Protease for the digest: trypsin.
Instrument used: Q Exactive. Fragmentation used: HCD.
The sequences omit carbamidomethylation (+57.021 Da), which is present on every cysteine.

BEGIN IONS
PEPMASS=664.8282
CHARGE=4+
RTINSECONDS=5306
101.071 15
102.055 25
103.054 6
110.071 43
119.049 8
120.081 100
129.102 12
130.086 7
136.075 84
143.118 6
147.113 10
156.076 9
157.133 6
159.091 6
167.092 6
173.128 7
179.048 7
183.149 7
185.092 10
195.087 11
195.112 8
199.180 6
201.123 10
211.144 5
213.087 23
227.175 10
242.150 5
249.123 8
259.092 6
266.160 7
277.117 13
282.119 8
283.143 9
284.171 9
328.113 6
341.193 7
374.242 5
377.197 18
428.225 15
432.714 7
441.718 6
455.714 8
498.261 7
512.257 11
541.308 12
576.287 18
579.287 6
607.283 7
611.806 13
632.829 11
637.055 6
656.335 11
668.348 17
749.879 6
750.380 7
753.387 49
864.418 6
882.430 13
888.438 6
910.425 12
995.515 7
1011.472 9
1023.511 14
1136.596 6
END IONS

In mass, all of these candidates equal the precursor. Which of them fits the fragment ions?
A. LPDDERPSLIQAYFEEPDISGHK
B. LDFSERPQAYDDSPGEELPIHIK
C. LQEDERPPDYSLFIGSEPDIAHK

(A)

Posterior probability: 99%
Annotation: 101.071 (Q immonium); 102.055 (E immonium); 110.071 (H immonium); 120.081 (F immonium); 129.102 (y1-H2O); 130.086 (y1-NH3); 136.075 (Y immonium); 147.113 (y1); 167.092 (int(GH-CO)); 173.128 (int(SL-CO)); 183.149 (a2); 185.092 (int(PS)); 195.087 (int(GH)); 199.180 (int(LI-CO)); 201.123 (int(SL)); 211.144 (b2); 213.087 (int(PD)); 227.175 (int(LI)); 242.150 (int(IQ)); 249.123 (int(FE-CO)); 259.092 (int(EE)); 266.160 (y2-H2O); 277.117 (int(FE)); 282.119 (int(SGH)); 284.171 (y2); 328.113 (int(PDD)); 341.193 (y3); 377.197 (y7²⁺); 428.225 (y4); 432.714 (y8-H2O²⁺); 441.718 (y8²⁺); 455.714 (b8²⁺); 512.257 (b9²⁺); 541.308 (y5); 607.283 (int(PDISGH)); 632.829 (b11²⁺); 656.335 (y6); 668.348 (b12²⁺); 749.879 (b13²⁺); 750.380 (b13²⁺+i); 753.387 (y7); 864.418 (y8-H2O); 882.430 (y8); 910.425 (b8); 995.515 (a9); 1011.472 (y9); 1023.511 (b9); 1136.596 (b10)